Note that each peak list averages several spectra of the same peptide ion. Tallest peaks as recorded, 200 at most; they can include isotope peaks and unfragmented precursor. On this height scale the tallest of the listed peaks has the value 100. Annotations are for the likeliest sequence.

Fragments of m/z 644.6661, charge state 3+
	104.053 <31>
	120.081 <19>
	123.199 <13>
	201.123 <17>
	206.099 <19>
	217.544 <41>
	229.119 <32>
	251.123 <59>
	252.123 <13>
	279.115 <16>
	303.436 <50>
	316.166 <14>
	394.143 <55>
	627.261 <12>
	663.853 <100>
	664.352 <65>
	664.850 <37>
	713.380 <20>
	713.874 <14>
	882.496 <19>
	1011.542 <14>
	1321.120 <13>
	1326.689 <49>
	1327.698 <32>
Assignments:
ion	m/z
y7	882.496
y8 +E	1011.542
y11 +PAF	1326.689
y11 2+	663.853
y12 2+ +V	713.380
b2 +MF	279.115
b3 +D	394.143
a2	251.123
internal DI-CO	201.123
internal DI	229.119
internal PAF	316.166
imm. M	104.053
imm. F	120.081
a2 13C	252.123
y11 2+ 13C	664.352
y11 2+ 13C2	664.850
y12 2+ 13C	713.874
y11 13C	1327.698
Proposed peptide: MFDIVPAFEASHLLWR (fairly high, 90%)
Modified residues: none | Monoisotopic mass: 1930.9764 Da | Explained intensity: 80% | Stretches of unproven order: M1-F2, P6-F8, A10-R16

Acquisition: Organism(s): Escherichia coli. The fragments were produced by HCD.